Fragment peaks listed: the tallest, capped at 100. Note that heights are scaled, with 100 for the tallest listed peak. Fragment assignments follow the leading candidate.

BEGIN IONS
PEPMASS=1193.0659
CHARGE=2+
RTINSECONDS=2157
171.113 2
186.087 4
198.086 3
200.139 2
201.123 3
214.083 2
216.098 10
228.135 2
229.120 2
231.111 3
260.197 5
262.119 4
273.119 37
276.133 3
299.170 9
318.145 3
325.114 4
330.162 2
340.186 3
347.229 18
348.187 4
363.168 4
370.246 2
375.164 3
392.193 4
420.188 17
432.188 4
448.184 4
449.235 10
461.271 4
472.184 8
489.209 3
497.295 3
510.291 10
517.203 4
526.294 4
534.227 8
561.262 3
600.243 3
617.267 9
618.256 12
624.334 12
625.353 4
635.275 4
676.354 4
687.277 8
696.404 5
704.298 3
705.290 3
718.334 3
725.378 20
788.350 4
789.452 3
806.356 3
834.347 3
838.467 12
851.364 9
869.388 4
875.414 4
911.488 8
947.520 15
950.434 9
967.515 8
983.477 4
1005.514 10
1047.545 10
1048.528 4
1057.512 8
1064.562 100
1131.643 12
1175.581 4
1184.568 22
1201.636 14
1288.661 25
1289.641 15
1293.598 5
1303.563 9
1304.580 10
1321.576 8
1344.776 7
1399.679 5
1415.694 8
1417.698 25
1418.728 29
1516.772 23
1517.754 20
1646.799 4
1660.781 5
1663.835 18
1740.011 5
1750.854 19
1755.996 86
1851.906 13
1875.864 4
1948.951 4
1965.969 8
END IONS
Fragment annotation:
mz,ion
260.197,y2 +IK
347.229,y3 +S
510.291,y4 +Y
624.334,y5 +N
725.378,y6 +T
838.467,y7 +L
967.515,y8 +E
1064.562,y9 +P
1201.636,y10 +H
1288.661,y11 +S
1417.698,y12 +E
1516.772,y13 +V
1663.835,y14 +F
1750.854,y15 +S
1851.906,y16 +T
1965.969,y17 +N
983.477,y17²⁺
273.119,b3 +SGQ
420.188,b4 +F
534.227,b5 +N
635.275,b6 +T
869.388,b8 +SF
1321.576,b12
1660.781,b15 +PEL
1875.864,b17 +TN
1047.545,y9-NH3
1399.679,y12-H2O
1646.799,y14-NH3
1948.951,y17-NH3
517.203,b5-NH3
617.267,b6-H2O
618.256,b6-NH3
704.298,b7-H2O
705.290,b7-NH3
851.364,b8-H2O
950.434,b9-H2O
1303.563,b12-H2O
1304.580,b12-NH3
392.193,a4
1184.568,p-NH3²⁺
186.087,internal GQ
198.086,internal NT-H2O
201.123,internal SI
216.098,internal NT
229.120,internal VE
262.119,internal FN
276.133,internal QF
340.186,internal PEL
363.168,internal FNT
Rank 1: SGQFNTSFVESHPELTNYSIK
Confidence: 99%
Alternatives: none close
Calculated mass: 2384.1285 Da
Precursor mass error: -4.7 ppm
Share of listed intensity explained: 61%
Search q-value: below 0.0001
Precursor neutral mass: 2384.117 Da

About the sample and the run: For digestion, trypsin was used. Run on Q Exactive.